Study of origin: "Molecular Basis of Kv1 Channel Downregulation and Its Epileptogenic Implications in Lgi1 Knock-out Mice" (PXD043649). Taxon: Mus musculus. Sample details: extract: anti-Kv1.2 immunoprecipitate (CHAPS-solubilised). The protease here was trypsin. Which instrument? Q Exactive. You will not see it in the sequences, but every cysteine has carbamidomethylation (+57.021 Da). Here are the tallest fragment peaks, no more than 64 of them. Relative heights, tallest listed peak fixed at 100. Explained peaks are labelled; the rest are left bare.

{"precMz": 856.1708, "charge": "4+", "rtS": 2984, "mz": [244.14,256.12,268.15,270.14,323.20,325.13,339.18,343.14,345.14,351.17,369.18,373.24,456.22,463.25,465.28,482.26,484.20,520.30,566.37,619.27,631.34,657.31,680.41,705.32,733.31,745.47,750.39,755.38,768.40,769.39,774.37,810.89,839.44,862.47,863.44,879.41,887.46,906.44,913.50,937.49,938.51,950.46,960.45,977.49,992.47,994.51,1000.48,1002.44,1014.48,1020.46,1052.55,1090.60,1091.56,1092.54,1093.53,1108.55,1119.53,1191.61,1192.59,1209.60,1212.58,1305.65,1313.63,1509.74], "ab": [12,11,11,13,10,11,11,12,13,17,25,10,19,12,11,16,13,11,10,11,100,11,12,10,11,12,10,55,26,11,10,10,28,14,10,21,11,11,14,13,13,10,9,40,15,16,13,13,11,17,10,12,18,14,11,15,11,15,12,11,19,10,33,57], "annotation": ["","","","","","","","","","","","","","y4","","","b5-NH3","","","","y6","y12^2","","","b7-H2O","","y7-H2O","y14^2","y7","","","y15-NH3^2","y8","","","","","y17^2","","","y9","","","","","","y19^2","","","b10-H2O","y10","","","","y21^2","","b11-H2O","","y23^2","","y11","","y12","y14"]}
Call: (+27.99)-QSSGLYSLSSVVSVTSSSQPVTCNVAHPATNTK, probability 15%; or QS(+27.99)SGLYSLSSVVSVTSSSQPVTCNVAHPATNTK, probability 5%; or QSS(+27.99)GLYSLSSVVSVTSSSQPVTCNVAHPATNTK, probability 5%
Neutral mass: 3420.654 Da